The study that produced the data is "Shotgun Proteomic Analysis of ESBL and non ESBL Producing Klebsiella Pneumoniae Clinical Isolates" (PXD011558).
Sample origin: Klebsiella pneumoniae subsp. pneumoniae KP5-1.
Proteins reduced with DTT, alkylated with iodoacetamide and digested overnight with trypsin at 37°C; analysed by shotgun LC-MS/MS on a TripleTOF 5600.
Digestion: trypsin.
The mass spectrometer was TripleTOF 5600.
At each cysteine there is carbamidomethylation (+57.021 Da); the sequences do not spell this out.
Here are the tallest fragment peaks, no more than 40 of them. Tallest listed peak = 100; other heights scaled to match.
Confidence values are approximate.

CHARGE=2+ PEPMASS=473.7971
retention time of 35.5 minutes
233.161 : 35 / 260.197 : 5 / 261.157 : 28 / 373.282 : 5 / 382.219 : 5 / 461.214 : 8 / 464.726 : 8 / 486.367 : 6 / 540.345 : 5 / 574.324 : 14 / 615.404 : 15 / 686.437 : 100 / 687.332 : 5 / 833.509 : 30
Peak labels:
m/z 233.16: a2
m/z 260.20: y2
m/z 261.16: b2
m/z 373.28: y3
m/z 486.37: y4
m/z 574.32: b5
m/z 615.40: y5
m/z 686.44: y6
m/z 833.51: y7
Call: LFAEILLK
Posterior probability: 99%
Modifications: none
Elemental formula: C47H79N9O11
Calculated mass: 945.5899 Da
Precursor error: -10.8 ppm
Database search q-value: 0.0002
Residues whose order the peaks leave open: L7-K8